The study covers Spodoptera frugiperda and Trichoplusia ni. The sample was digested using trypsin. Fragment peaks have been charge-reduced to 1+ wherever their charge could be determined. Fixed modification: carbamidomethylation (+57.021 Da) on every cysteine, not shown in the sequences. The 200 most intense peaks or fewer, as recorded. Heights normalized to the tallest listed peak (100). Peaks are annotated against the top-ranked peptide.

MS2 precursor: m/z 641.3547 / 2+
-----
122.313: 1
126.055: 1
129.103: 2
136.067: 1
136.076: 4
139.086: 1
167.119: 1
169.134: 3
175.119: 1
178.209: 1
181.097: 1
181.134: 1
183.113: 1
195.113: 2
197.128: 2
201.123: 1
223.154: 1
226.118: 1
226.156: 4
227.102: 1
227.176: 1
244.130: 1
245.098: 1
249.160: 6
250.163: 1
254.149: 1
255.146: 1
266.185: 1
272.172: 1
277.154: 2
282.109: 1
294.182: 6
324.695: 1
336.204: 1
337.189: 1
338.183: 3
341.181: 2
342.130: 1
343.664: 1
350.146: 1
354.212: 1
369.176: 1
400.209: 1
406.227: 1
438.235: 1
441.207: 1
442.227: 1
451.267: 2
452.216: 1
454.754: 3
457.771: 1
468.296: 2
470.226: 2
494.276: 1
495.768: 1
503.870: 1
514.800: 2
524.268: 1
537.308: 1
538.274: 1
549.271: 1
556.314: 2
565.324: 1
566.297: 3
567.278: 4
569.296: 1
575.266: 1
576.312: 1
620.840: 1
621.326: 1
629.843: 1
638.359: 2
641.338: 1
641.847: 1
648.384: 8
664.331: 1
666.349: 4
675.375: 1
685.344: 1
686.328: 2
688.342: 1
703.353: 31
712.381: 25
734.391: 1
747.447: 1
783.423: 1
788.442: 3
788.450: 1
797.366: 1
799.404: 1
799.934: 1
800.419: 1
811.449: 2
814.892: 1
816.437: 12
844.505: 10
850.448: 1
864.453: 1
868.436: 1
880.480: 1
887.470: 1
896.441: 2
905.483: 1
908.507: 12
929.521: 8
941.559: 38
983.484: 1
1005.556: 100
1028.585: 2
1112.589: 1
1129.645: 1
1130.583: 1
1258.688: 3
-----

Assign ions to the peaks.
Imm-Y at 136.076, internal PP-CO at 167.119, internal PV-CO at 169.134, y1 at 175.119, internal PP at 195.113, internal PV at 197.128, a2 at 249.160, a2 13C at 250.163, y2-NH3 at 255.146, y2 at 272.172, b2 at 277.154, internal PPV at 294.182, y3-NH3 at 354.212, y7 2+ at 406.227, y4-NH3 at 451.267, y8 2+ at 454.754, y4 at 468.296, internal PPVPM(+15.99) at 538.274, y6-CH4SO at 648.384, y6 at 712.381, y7-CH4SO at 747.447, y7 at 811.449, y8-CH4SO at 844.505, y8 at 908.507, y9-CH4SO at 941.559, y9 at 1005.556

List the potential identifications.
LYPPVPM(+15.99)PVPR (99%)

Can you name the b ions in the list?
b2.